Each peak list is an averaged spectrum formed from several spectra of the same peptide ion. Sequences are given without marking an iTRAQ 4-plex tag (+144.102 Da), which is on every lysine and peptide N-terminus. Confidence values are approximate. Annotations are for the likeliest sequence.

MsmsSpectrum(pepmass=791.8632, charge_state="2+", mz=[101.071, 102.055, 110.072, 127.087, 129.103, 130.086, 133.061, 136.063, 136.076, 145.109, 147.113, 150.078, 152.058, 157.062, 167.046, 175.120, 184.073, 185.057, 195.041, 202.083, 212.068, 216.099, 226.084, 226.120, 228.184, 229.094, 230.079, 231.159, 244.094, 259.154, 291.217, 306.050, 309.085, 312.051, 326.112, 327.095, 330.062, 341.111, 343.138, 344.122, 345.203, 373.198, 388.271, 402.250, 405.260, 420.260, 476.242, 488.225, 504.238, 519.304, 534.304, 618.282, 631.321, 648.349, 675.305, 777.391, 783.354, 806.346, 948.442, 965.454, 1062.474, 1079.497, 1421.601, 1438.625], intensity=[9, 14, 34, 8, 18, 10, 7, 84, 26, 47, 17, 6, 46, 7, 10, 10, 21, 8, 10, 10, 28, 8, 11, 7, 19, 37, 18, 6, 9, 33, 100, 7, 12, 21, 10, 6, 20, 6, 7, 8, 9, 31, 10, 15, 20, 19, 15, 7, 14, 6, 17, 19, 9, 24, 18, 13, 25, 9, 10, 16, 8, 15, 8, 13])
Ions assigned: y1 (291.217) | tag ion (145.109) | b1 (259.154) | b2 (373.198) | p-NH3++ (783.354) | y4 (648.349) | y2 (420.260) | b4 (618.282) | b5 (675.305) | y3 (534.304) | y7 (965.454) | a3 (476.242) | y8 (1079.497) | y2-H2O (402.250) | imm(E) (102.055) | b3 (504.238) | y5 (777.391) | b6 (806.346) | a2 (345.203) | y4-NH3 (631.321) | y8-NH3 (1062.474) | a1 (231.159)
Candidate peptides:
#1 NNMNGMENNEK - 99%
Molecular formula: C56[13C]6H103N19[15N]2O23S2
Calculated monoisotopic mass: 1581.7119 Da
Bonds covered: 10 of 10

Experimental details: Sampled organism(s): Plasmodium falciparum. Fragmentation: HCD.